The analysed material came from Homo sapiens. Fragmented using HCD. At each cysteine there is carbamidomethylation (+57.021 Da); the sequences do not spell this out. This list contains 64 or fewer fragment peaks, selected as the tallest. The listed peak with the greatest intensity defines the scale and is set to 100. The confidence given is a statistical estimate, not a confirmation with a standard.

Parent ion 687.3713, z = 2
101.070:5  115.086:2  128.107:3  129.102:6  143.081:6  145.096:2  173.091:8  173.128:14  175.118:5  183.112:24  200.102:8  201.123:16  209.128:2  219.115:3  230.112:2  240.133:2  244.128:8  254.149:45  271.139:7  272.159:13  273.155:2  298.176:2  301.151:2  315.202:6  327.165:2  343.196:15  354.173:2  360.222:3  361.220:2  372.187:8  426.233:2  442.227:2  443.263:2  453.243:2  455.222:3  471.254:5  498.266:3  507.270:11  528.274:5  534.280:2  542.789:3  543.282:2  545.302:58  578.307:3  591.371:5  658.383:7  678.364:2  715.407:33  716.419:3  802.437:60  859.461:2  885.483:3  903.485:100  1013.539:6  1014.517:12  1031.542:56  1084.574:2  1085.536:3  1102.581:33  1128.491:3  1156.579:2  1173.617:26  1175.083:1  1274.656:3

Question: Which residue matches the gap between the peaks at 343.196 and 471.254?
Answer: A difference of 128.058 is observed; it matches glutamine (Q), residue mass 128.059.

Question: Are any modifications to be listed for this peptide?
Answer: No, none.

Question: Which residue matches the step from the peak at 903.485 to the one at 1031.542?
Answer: Spacing 128.057 -> glutamine (Q), residue mass 128.059.

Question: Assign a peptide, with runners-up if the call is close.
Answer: VTAAQTSGLPSSVR
Match confidence: 99%

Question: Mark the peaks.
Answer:
- y1+, 175.118
- y3+, 361.220
- y5+, 545.302
- y6+, 658.383
- y7+, 715.407
- y8+, 802.437
- y9+, 903.485
- y10+, 1031.542
- y11+, 1102.581
- y12+, 1173.617
- y13+, 1274.656
- b2+, 201.123
- b3+, 272.159
- b4+, 343.196
- b5+, 471.254
- y5-NH3+, 528.274
- y9-H2O+, 885.483
- y10-NH3+, 1014.517
- y10-H2O++, 507.270
- y11-H2O+, 1084.574
- y11-H2O++, 542.789
- y11-NH3++, 543.282
- y12-H2O++, 578.307
- b2-H2O+, 183.112
- b3-H2O+, 254.149
- b5-H2O+, 453.243
- a2+, 173.128
- a4+, 315.202
- prec-H2O++, 678.364
- internal AA-CO, 115.086
- internal AA, 143.081
- internal TA-CO, 145.096
- internal TA, 173.091
- internal AQ, 200.102
- internal QT, 230.112
- internal TAA, 244.128
- internal AAQ, 271.139
- internal LPS, 298.176
- internal AQT, 301.151
- internal TAAQ, 372.187
- Imm-Q, 101.070

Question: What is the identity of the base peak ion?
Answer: At m/z 903.485 the ion is y9+, which denotes the last 9 residues (TSGLPSSVR), charge 1+.

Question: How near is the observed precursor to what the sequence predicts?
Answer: The error is -2.2 ppm relative to the theoretical m/z of 687.3728.

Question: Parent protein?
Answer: Diphosphoinositol polyphosphate phosphohydrolase 2 (NUDT4, Q9NZJ9), residues 167 to 180; it is shared, with other genes numbering 1.

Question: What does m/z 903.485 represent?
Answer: What appears at m/z 903.485 is y9+, namely the last 9 residues (TSGLPSSVR), charge 1+.